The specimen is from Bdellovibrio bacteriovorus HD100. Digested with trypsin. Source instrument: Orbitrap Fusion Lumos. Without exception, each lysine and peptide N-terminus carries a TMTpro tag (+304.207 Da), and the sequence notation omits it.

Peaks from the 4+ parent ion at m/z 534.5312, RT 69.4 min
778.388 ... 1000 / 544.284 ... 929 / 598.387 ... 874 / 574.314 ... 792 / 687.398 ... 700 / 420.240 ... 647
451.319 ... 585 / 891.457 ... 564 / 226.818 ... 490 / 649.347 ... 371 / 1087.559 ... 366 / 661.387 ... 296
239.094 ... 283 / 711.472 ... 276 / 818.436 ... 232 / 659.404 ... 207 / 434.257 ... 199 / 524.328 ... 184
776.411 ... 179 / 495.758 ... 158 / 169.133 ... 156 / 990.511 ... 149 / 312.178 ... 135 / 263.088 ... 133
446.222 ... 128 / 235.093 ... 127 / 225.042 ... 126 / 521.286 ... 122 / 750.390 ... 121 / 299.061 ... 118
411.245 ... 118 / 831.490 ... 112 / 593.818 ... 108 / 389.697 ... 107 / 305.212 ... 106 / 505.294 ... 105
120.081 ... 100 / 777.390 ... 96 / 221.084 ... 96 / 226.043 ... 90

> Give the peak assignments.
y2 at 312.178, y3 at 411.245, y4 at 524.328, y5 at 661.387, y6 at 776.411, y7^2+ at 446.222, y8 at 990.511, y8^2+ at 495.758, y9 at 1087.559, y9^2+ at 544.284, y10^2+ at 593.818, b1 at 420.240, b3 at 574.314, b4 at 687.398, b5 at 818.436, a4 at 659.404, internal MM-CO at 235.093, internal MM at 263.088, intact tag at 305.212

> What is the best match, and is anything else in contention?
DPGLMMVPVDDHLVHR (0.99)